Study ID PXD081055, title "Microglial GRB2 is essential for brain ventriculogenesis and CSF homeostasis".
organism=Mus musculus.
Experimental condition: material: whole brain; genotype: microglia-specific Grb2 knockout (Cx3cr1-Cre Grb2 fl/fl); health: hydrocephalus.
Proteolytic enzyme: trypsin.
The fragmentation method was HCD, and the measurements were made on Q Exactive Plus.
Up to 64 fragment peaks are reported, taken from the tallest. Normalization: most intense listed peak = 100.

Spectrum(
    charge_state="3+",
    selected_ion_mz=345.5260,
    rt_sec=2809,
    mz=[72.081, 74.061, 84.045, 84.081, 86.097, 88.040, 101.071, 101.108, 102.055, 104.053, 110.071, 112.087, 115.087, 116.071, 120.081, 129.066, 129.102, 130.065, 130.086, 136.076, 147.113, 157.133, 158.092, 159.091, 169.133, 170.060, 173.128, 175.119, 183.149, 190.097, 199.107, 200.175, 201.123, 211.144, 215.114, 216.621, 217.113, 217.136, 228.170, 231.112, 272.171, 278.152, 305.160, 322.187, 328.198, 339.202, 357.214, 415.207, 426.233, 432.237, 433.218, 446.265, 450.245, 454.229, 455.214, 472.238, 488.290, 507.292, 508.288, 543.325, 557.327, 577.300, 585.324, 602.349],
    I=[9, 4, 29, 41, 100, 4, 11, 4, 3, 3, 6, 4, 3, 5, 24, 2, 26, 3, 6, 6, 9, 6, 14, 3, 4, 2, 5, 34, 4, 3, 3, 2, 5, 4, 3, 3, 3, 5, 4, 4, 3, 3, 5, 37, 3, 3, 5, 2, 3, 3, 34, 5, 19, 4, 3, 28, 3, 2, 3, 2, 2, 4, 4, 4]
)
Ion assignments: {"y1": 175.119, "y2": 322.187, "y3": 450.245, "b2": 228.170, "b3": 357.214, "b4": 472.238, "b5": 585.324, "y1-NH3": 158.092, "y2-NH3": 305.160, "y3-H2O": 432.237, "y3-NH3": 433.218, "y3-NH3^2": 217.113, "b2-NH3": 211.144, "b3-H2O": 339.202, "b4-H2O": 454.229, "b4-NH3": 455.214, "a1": 101.108, "a2": 200.175, "a5": 557.327, "Imm-V": 72.081, "Imm-E-H2O": 84.045, "Imm-K-NH3": 84.081, "Imm-L/I": 86.097, "Imm-D": 88.040, "Imm-Q": 101.071, "Imm-E": 102.055, "Imm-R-NH3": 112.087, "Imm-F": 120.081}
Candidates: {"KVEDLQFR": "near certain"}
Modifications: none; Molecular formula: C46H75N13O14; Precursor mass error: +0.5 ppm; Cleavages seen: 6 of 7; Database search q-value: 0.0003; Precursor neutral mass: 1033.556 Da